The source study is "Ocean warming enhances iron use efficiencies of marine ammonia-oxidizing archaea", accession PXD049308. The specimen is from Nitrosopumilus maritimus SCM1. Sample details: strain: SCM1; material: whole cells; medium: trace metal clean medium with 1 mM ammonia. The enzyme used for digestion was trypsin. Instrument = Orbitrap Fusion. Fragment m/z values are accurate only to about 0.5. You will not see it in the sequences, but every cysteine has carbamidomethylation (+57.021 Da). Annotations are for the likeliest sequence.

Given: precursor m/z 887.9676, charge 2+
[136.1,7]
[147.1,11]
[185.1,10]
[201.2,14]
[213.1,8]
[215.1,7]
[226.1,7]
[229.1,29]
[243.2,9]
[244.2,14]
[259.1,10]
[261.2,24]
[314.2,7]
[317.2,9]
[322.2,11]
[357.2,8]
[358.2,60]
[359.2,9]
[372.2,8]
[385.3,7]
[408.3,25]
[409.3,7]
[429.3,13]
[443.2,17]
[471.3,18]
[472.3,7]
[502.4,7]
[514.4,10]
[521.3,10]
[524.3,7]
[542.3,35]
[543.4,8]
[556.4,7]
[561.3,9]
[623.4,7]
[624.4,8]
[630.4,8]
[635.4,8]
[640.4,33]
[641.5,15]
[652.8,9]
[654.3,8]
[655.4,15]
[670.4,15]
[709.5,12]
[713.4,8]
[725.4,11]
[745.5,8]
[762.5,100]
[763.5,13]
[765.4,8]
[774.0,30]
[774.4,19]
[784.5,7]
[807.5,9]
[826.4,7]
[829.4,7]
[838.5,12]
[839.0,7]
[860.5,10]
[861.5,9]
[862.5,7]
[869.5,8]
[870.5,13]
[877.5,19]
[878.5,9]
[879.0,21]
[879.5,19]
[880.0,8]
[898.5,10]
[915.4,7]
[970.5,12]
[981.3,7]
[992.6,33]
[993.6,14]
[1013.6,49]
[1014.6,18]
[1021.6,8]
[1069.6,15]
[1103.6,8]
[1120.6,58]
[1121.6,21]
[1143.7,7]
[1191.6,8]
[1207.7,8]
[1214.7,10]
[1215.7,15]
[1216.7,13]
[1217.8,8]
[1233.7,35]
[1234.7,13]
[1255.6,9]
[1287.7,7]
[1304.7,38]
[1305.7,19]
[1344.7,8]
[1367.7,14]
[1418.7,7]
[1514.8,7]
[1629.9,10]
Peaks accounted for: 762.5: y(7) | 358.2: b(3) | 1120.6: y(10) | 1013.6: b(9) | 1304.7: y(12) | 1233.7: y(11) | 542.3: b(5) | 992.6: y(9) | 774.0: y(14)^2+ | 229.1: b(2) | 408.3: y(3) | 261.2: y(2) | 1121.6: y(10) M+1 | 879.0: p-18^2+ | 1305.7: y(12) M+1 | 877.5: y(8) | 1014.6: b(9) M+1 | 471.3: b(4) | 443.2: a(4) | 655.4: b(6) | 1215.7: y(11)-18 | 244.2: y(2)-17 | 201.2: a(2) | 993.6: y(9) M+1 | 1367.7: b(13) | 763.5: y(7) M+1 | 1234.7: y(11) M+1 | 838.5: y(15)^2+ | 709.5: y(13)^2+ | 147.1: y(1) | 860.5: y(8)-17 | 521.3: y(4) | 898.5: b(8) | 514.4: a(5) | 652.8: y(12)^2+ | 878.5: y(8) M+1 | 243.2: y(2)-18 | 359.2: b(3) M+1 | 745.5: y(7)-17 | 1103.6: y(10)-17 | 543.4: b(5) M+1 | 1287.7: y(12)-17 | 409.3: y(3) M+1 | 1514.8: b(14) | 472.3: b(4) M+1 | 524.3: b(5)-18
Top hit: VEEIALKDDPSGLFNK, probability 99%
Modified residues: none
Theoretical neutral mass: 1773.9149 Da
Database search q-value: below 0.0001
Protein match: Uncharacterized protein (Nmar_0630, A9A397)
Protein positions: 926-941
Protein's organism: Nitrosopumilus maritimus
Order not shown by the fragments: P10-G12